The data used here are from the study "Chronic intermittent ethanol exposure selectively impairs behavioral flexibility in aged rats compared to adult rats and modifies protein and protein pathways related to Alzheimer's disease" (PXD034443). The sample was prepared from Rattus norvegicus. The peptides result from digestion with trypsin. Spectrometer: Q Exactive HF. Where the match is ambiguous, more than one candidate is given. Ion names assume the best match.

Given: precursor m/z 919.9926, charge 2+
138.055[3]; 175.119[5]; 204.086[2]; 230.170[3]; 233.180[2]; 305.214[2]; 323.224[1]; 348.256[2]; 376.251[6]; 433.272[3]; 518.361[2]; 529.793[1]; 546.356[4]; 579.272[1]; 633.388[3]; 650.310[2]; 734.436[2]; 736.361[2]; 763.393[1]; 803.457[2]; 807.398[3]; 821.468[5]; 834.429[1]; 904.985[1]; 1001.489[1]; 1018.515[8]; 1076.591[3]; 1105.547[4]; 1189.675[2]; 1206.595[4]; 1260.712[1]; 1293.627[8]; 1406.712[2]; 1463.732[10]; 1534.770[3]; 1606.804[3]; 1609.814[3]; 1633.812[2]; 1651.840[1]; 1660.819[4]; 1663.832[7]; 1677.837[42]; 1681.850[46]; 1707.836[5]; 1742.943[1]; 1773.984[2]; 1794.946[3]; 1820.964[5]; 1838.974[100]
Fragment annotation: 175.12 y1+; 305.21 whole tag; 348.26 a1+; 376.25 b1+; 433.27 b2+; 518.36 a3+; 546.36 b3+; 579.27 y5+; 633.39 b4+; 650.31 y6+; 734.44 b5+; 763.39 y7+; 803.46 b6-H2O+; 821.47 b6+; 834.43 y8+; 1001.49 y10-NH3+; 1018.52 y10+; 1076.59 b9+; 1105.55 y11+; 1189.68 b10+; 1206.60 y12+; 1260.71 b11+; 1293.63 y13+; 1406.71 y14+; 1463.73 y15+; 1838.97 parent+
Best match: [TMTpro]-AGLSTSPSAIASTSER (0.99)
Calculated mass: 1837.9706 Da
Backbone bonds with an ion: 11 of 15
Protein's organism: Rattus norvegicus
Observed mass: 1837.971 Da